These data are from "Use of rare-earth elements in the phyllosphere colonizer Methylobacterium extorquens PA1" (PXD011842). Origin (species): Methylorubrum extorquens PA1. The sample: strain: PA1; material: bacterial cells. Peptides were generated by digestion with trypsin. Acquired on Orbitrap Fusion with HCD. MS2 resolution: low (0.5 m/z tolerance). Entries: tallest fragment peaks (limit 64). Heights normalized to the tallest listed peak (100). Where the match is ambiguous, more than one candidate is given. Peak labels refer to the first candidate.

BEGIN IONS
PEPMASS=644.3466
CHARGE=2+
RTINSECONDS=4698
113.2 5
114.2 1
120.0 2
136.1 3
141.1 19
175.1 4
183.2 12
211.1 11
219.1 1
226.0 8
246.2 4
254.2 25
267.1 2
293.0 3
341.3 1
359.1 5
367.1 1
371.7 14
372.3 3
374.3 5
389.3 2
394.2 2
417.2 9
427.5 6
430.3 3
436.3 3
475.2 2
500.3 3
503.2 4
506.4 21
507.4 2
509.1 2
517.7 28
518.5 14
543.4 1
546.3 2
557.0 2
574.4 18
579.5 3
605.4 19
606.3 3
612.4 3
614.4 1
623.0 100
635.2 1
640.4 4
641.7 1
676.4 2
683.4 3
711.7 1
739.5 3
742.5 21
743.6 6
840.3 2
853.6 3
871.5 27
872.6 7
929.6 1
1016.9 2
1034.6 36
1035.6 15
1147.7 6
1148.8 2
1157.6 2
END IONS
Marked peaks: 175.1 (y1 +R), 246.2 (y2 +A), 359.1 (y3 +L), 506.4 (y4 +F), 605.4 (y5 +V), 742.5 (y6 +H), 371.7 (y6²⁺), 871.5 (y7 +E), 436.3 (y7²⁺), 1034.6 (y8 +Y), 517.7 (y8²⁺), 1147.7 (y9 +L), 574.4 (y9²⁺), 141.1 (b1 +(carb)-P), 254.2 (b2 +L), 417.2 (b3 +Y), 546.3 (b4 +E), 683.4 (b5 +H), 341.3 (y3-H2O), 853.6 (y7-H2O), 113.2 (a1), 389.3 (a3), 120.0 (Imm-F), 136.1 (Imm-Y), 507.4 (y4 isotope), 606.3 (y5 isotope), 743.6 (y6 isotope), 872.6 (y7 isotope), 1035.6 (y8 isotope), 1148.8 (y9 isotope)
Peptide call: (carb)-PLYEHVFLAR 0.80
Precursor neutral mass: 1286.679 Da